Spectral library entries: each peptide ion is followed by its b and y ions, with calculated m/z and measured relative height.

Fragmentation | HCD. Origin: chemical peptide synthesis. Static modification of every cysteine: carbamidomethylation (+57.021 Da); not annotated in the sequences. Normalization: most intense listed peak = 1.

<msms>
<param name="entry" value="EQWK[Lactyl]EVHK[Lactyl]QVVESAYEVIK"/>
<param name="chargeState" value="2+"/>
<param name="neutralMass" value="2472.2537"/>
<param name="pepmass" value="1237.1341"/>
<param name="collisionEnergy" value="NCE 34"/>
<msms>
<Peak m_z="147.113" ab="0.71" ann="y1"/>
<Peak m_z="258.108" ab="1.00" ann="b2"/>
<Peak m_z="260.197" ab="0.79" ann="y2"/>
<Peak m_z="359.265" ab="0.72" ann="y3"/>
<Peak m_z="444.188" ab="0.21" ann="b3"/>
<Peak m_z="488.308" ab="0.45" ann="y4"/>
<Peak m_z="644.304" ab="0.36" ann="b4"/>
<Peak m_z="651.371" ab="0.45" ann="y5"/>
<Peak m_z="669.328" ab="0.36" ann="b9^2"/>
<Peak m_z="718.862" ab="0.75" ann="b10^2"/>
<Peak m_z="768.396" ab="0.25" ann="b11^2"/>
<Peak m_z="773.346" ab="0.34" ann="b5"/>
<Peak m_z="809.440" ab="0.27" ann="y7"/>
<Peak m_z="832.918" ab="0.17" ann="b12^2"/>
<Peak m_z="872.415" ab="0.26" ann="b6"/>
<Peak m_z="876.434" ab="0.14" ann="b13^2"/>
<Peak m_z="938.483" ab="0.54" ann="y8"/>
<Peak m_z="1009.474" ab="0.48" ann="b7"/>
<Peak m_z="1037.551" ab="0.38" ann="y9"/>
<Peak m_z="1108.583" ab="0.20" ann="y17^2"/>
<Peak m_z="1136.620" ab="0.18" ann="y10"/>
<Peak m_z="1209.590" ab="0.40" ann="b8"/>
<Peak m_z="1264.678" ab="0.38" ann="y11"/>
<Peak m_z="1337.648" ab="0.58" ann="b9"/>
<Peak m_z="1436.717" ab="0.59" ann="b10"/>
<Peak m_z="1464.794" ab="0.47" ann="y12"/>
<Peak m_z="1535.785" ab="0.47" ann="b11"/>
<Peak m_z="1601.853" ab="0.52" ann="y13"/>
<Peak m_z="1664.828" ab="0.20" ann="b12"/>
</msms>
</msms>

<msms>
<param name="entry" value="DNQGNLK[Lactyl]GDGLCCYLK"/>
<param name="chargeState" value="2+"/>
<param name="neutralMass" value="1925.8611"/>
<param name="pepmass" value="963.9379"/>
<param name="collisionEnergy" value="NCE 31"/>
<msms>
<Peak m_z="147.113" ab="1.00" ann="y1"/>
<Peak m_z="230.077" ab="0.76" ann="b2"/>
<Peak m_z="260.197" ab="0.55" ann="y2"/>
<Peak m_z="358.136" ab="0.46" ann="b3"/>
<Peak m_z="415.157" ab="0.23" ann="b4"/>
<Peak m_z="423.260" ab="0.37" ann="y3"/>
<Peak m_z="642.284" ab="0.72" ann="b6"/>
<Peak m_z="643.299" ab="0.11" ann="y10^2"/>
<Peak m_z="672.796" ab="0.16" ann="b12^2"/>
<Peak m_z="856.406" ab="0.11" ann="y6"/>
<Peak m_z="890.885" ab="0.19" ann="b15^2"/>
<Peak m_z="899.422" ab="0.23" ann="b8"/>
<Peak m_z="1014.449" ab="0.22" ann="b9"/>
<Peak m_z="1285.592" ab="0.02" ann="y10"/>
</msms>
</msms>

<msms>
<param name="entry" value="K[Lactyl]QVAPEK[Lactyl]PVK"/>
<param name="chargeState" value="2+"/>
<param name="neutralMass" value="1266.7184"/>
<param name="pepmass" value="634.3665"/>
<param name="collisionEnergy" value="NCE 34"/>
<msms>
<Peak m_z="147.113" ab="0.16" ann="y1"/>
<Peak m_z="246.181" ab="0.03" ann="y2"/>
<Peak m_z="329.182" ab="0.91" ann="b2"/>
<Peak m_z="343.234" ab="0.54" ann="y3"/>
<Peak m_z="385.226" ab="0.06" ann="y6^2"/>
<Peak m_z="420.745" ab="0.01" ann="y7^2"/>
<Peak m_z="428.250" ab="0.49" ann="b3"/>
<Peak m_z="470.279" ab="0.02" ann="y8^2"/>
<Peak m_z="499.287" ab="0.08" ann="b4"/>
<Peak m_z="534.308" ab="0.02" ann="y9^2"/>
<Peak m_z="543.350" ab="0.27" ann="y4"/>
<Peak m_z="672.393" ab="0.05" ann="y5"/>
<Peak m_z="725.383" ab="0.03" ann="b6"/>
<Peak m_z="769.445" ab="0.94" ann="y6"/>
<Peak m_z="840.483" ab="0.77" ann="y7"/>
<Peak m_z="925.499" ab="0.04" ann="b7"/>
<Peak m_z="939.551" ab="1.00" ann="y8"/>
<Peak m_z="1067.609" ab="0.14" ann="y9"/>
</msms>
</msms>

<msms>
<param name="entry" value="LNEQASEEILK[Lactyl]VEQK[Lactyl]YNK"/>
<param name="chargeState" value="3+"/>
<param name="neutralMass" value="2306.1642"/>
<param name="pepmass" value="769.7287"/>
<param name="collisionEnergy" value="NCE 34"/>
<msms>
<Peak m_z="147.113" ab="0.21" ann="y1"/>
<Peak m_z="228.134" ab="0.27" ann="b2"/>
<Peak m_z="261.156" ab="0.37" ann="y2"/>
<Peak m_z="357.177" ab="0.23" ann="b3"/>
<Peak m_z="424.219" ab="0.37" ann="y3"/>
<Peak m_z="441.222" ab="0.06" ann="y6^2"/>
<Peak m_z="485.235" ab="0.09" ann="b4"/>
<Peak m_z="490.756" ab="0.02" ann="y7^2"/>
<Peak m_z="556.273" ab="0.17" ann="b5"/>
<Peak m_z="590.814" ab="0.03" ann="y8^2"/>
<Peak m_z="624.335" ab="0.30" ann="y4"/>
<Peak m_z="647.356" ab="0.04" ann="y9^2"/>
<Peak m_z="752.394" ab="0.28" ann="y5"/>
<Peak m_z="772.347" ab="0.09" ann="b7"/>
<Peak m_z="881.436" ab="0.89" ann="y6"/>
<Peak m_z="901.390" ab="0.31" ann="b8"/>
<Peak m_z="980.505" ab="1.00" ann="y7"/>
<Peak m_z="1014.474" ab="0.33" ann="b9"/>
<Peak m_z="1127.558" ab="0.14" ann="b10"/>
<Peak m_z="1180.621" ab="0.52" ann="y8"/>
<Peak m_z="1293.705" ab="0.30" ann="y9"/>
<Peak m_z="1327.674" ab="0.04" ann="b11"/>
<Peak m_z="1406.789" ab="0.04" ann="y10"/>
<Peak m_z="1751.906" ab="0.03" ann="y13"/>
</msms>
</msms>

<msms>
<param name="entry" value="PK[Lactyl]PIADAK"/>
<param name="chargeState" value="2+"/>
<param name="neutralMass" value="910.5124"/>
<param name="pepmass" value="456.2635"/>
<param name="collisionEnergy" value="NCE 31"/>
<msms>
<Peak m_z="147.113" ab="0.33" ann="y1"/>
<Peak m_z="218.150" ab="0.66" ann="y2"/>
<Peak m_z="259.153" ab="0.01" ann="y5^2"/>
<Peak m_z="298.176" ab="0.83" ann="b2"/>
<Peak m_z="307.679" ab="0.01" ann="y6^2"/>
<Peak m_z="333.177" ab="0.10" ann="y3"/>
<Peak m_z="395.229" ab="0.02" ann="b3"/>
<Peak m_z="404.214" ab="0.14" ann="y4"/>
<Peak m_z="407.737" ab="0.02" ann="y7^2"/>
<Peak m_z="508.313" ab="0.05" ann="b4"/>
<Peak m_z="517.298" ab="0.04" ann="y5"/>
<Peak m_z="579.350" ab="0.04" ann="b5"/>
<Peak m_z="614.351" ab="1.00" ann="y6"/>
<Peak m_z="694.377" ab="0.21" ann="b6"/>
<Peak m_z="765.414" ab="0.03" ann="b7"/>
<Peak m_z="814.467" ab="0.10" ann="y7"/>
</msms>
</msms>

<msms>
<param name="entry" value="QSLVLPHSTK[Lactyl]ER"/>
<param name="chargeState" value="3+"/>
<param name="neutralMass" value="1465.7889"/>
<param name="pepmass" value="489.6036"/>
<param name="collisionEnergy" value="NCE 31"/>
<msms>
<Peak m_z="175.119" ab="1.00" ann="y1"/>
<Peak m_z="216.098" ab="0.32" ann="b2"/>
<Peak m_z="304.162" ab="0.02" ann="y2"/>
<Peak m_z="329.182" ab="0.07" ann="b3"/>
<Peak m_z="415.212" ab="0.49" ann="y6^2"/>
<Peak m_z="428.250" ab="0.08" ann="b4"/>
<Peak m_z="431.743" ab="0.04" ann="b8^2"/>
<Peak m_z="463.738" ab="0.77" ann="y7^2"/>
<Peak m_z="504.278" ab="0.05" ann="y3"/>
<Peak m_z="520.280" ab="0.25" ann="y8^2"/>
<Peak m_z="541.334" ab="0.05" ann="b5"/>
<Peak m_z="569.814" ab="0.22" ann="y9^2"/>
<Peak m_z="669.872" ab="0.02" ann="y11^2"/>
<Peak m_z="692.357" ab="0.60" ann="y5"/>
<Peak m_z="829.416" ab="0.14" ann="y6"/>
<Peak m_z="926.469" ab="0.16" ann="y7"/>
<Peak m_z="1039.553" ab="0.01" ann="y8"/>
</msms>
</msms>

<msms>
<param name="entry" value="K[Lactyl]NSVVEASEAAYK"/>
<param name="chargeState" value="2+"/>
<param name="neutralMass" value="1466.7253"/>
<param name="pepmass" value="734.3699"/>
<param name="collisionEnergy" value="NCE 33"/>
<msms>
<Peak m_z="147.113" ab="1.00" ann="y1"/>
<Peak m_z="310.176" ab="0.27" ann="y2"/>
<Peak m_z="315.166" ab="0.44" ann="b2"/>
<Peak m_z="452.250" ab="0.26" ann="y4"/>
<Peak m_z="668.325" ab="0.31" ann="y6"/>
<Peak m_z="868.405" ab="0.34" ann="y8"/>
<Peak m_z="967.473" ab="0.38" ann="y9"/>
<Peak m_z="1066.542" ab="0.29" ann="y10"/>
</msms>
</msms>

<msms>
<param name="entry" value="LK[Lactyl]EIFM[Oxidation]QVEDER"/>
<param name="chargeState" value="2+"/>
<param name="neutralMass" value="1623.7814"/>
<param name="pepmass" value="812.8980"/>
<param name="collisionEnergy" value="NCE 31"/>
<msms>
<Peak m_z="175.119" ab="1.00" ann="y1"/>
<Peak m_z="304.162" ab="0.84" ann="y2"/>
<Peak m_z="314.207" ab="0.93" ann="b2"/>
<Peak m_z="443.250" ab="0.81" ann="b3"/>
<Peak m_z="461.700" ab="0.04" ann="y7^2"/>
<Peak m_z="535.235" ab="0.08" ann="y8^2"/>
<Peak m_z="548.231" ab="0.23" ann="y4"/>
<Peak m_z="556.334" ab="0.06" ann="b4"/>
<Peak m_z="647.299" ab="0.09" ann="y5"/>
<Peak m_z="922.393" ab="0.36" ann="y7"/>
<Peak m_z="1069.462" ab="0.45" ann="y8"/>
<Peak m_z="1077.565" ab="0.03" ann="b8"/>
<Peak m_z="1182.546" ab="0.17" ann="y9"/>
<Peak m_z="1311.589" ab="0.45" ann="y10"/>
<Peak m_z="1321.634" ab="0.02" ann="b10"/>
</msms>
</msms>

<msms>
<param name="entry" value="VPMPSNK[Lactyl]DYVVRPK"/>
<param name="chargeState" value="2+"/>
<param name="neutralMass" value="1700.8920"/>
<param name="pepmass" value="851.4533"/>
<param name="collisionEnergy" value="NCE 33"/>
<msms>
<Peak m_z="147.113" ab="0.22" ann="y1"/>
<Peak m_z="197.128" ab="0.52" ann="b2"/>
<Peak m_z="328.169" ab="0.10" ann="b3"/>
<Peak m_z="499.335" ab="0.11" ann="y4"/>
<Peak m_z="598.404" ab="0.12" ann="y5"/>
<Peak m_z="687.872" ab="1.00" ann="y11^2"/>
<Peak m_z="753.393" ab="0.11" ann="y12^2"/>
<Peak m_z="761.467" ab="0.35" ann="y6"/>
<Peak m_z="801.919" ab="0.29" ann="y13^2"/>
<Peak m_z="876.494" ab="0.28" ann="y7"/>
<Peak m_z="1190.653" ab="0.18" ann="y9"/>
<Peak m_z="1277.685" ab="0.22" ann="y10"/>
<Peak m_z="1374.738" ab="0.88" ann="y11"/>
<Peak m_z="1505.778" ab="0.36" ann="y12"/>
</msms>
</msms>

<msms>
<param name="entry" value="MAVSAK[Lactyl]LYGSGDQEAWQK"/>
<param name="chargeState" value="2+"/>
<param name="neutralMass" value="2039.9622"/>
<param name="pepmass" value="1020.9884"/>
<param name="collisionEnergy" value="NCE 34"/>
<msms>
<Peak m_z="147.113" ab="0.13" ann="y1"/>
<Peak m_z="203.085" ab="0.75" ann="b2"/>
<Peak m_z="275.171" ab="0.25" ann="y2"/>
<Peak m_z="302.153" ab="0.22" ann="b3"/>
<Peak m_z="389.185" ab="0.13" ann="b4"/>
<Peak m_z="460.222" ab="0.10" ann="b5"/>
<Peak m_z="461.251" ab="0.56" ann="y3"/>
<Peak m_z="532.288" ab="0.52" ann="y4"/>
<Peak m_z="660.339" ab="0.15" ann="b6"/>
<Peak m_z="661.330" ab="0.23" ann="y5"/>
<Peak m_z="773.423" ab="0.07" ann="b7"/>
<Peak m_z="789.389" ab="0.25" ann="y6"/>
<Peak m_z="904.416" ab="0.10" ann="y7"/>
<Peak m_z="961.437" ab="0.34" ann="y8"/>
<Peak m_z="1048.469" ab="0.36" ann="y9"/>
<Peak m_z="1105.491" ab="0.97" ann="y10"/>
<Peak m_z="1268.554" ab="1.00" ann="y11"/>
<Peak m_z="1381.638" ab="0.47" ann="y12"/>
<Peak m_z="1581.754" ab="0.20" ann="y13"/>
<Peak m_z="1652.792" ab="0.07" ann="y14"/>
<Peak m_z="1739.823" ab="0.07" ann="y15"/>
</msms>
</msms>

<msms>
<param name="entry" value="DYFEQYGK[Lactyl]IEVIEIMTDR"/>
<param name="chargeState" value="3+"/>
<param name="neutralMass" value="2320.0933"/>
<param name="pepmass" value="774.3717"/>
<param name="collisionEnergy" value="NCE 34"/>
<msms>
<Peak m_z="175.119" ab="0.72" ann="y1"/>
<Peak m_z="279.098" ab="0.39" ann="b2"/>
<Peak m_z="290.146" ab="0.04" ann="y2"/>
<Peak m_z="391.194" ab="0.23" ann="y3"/>
<Peak m_z="426.166" ab="0.14" ann="b3"/>
<Peak m_z="522.234" ab="0.60" ann="y4"/>
<Peak m_z="555.209" ab="0.11" ann="b4"/>
<Peak m_z="635.318" ab="0.69" ann="y5"/>
<Peak m_z="764.361" ab="1.00" ann="y6"/>
<Peak m_z="846.330" ab="0.12" ann="b6"/>
<Peak m_z="877.445" ab="0.97" ann="y7"/>
<Peak m_z="976.513" ab="0.50" ann="y8"/>
<Peak m_z="1103.468" ab="0.22" ann="b8"/>
<Peak m_z="1105.556" ab="0.48" ann="y9"/>
<Peak m_z="1218.640" ab="0.22" ann="y10"/>
<Peak m_z="1345.595" ab="0.06" ann="b10"/>
<Peak m_z="1475.777" ab="0.07" ann="y12"/>
</msms>
</msms>

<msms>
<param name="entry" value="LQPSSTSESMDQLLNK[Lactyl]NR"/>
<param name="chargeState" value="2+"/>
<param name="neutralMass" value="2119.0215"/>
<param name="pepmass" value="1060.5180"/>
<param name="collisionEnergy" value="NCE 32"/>
<msms>
<Peak m_z="175.119" ab="0.11" ann="y1"/>
<Peak m_z="242.150" ab="0.50" ann="b2"/>
<Peak m_z="289.162" ab="0.27" ann="y2"/>
<Peak m_z="339.203" ab="0.02" ann="b3"/>
<Peak m_z="426.235" ab="0.02" ann="b4"/>
<Peak m_z="489.278" ab="0.18" ann="y3"/>
<Peak m_z="603.321" ab="0.53" ann="y4"/>
<Peak m_z="645.827" ab="0.02" ann="y10^2"/>
<Peak m_z="716.405" ab="0.27" ann="y5"/>
<Peak m_z="804.388" ab="0.03" ann="y13^2"/>
<Peak m_z="829.489" ab="0.20" ann="y6"/>
<Peak m_z="830.389" ab="0.03" ann="b8"/>
<Peak m_z="891.420" ab="0.08" ann="y15^2"/>
<Peak m_z="916.441" ab="0.02" ann="b16^2"/>
<Peak m_z="939.947" ab="1.00" ann="y16^2"/>
<Peak m_z="957.548" ab="0.16" ann="y7"/>
<Peak m_z="973.462" ab="0.04" ann="b17^2"/>
<Peak m_z="1048.462" ab="0.01" ann="b10"/>
<Peak m_z="1072.575" ab="0.26" ann="y8"/>
<Peak m_z="1163.489" ab="0.06" ann="b11"/>
<Peak m_z="1203.615" ab="0.11" ann="y9"/>
<Peak m_z="1290.647" ab="0.15" ann="y10"/>
<Peak m_z="1291.547" ab="0.02" ann="b12"/>
<Peak m_z="1419.690" ab="0.08" ann="y11"/>
<Peak m_z="1506.722" ab="0.19" ann="y12"/>
<Peak m_z="1607.769" ab="0.05" ann="y13"/>
<Peak m_z="1694.801" ab="0.03" ann="y14"/>
<Peak m_z="1781.833" ab="0.03" ann="y15"/>
<Peak m_z="1878.886" ab="0.09" ann="y16"/>
</msms>
</msms>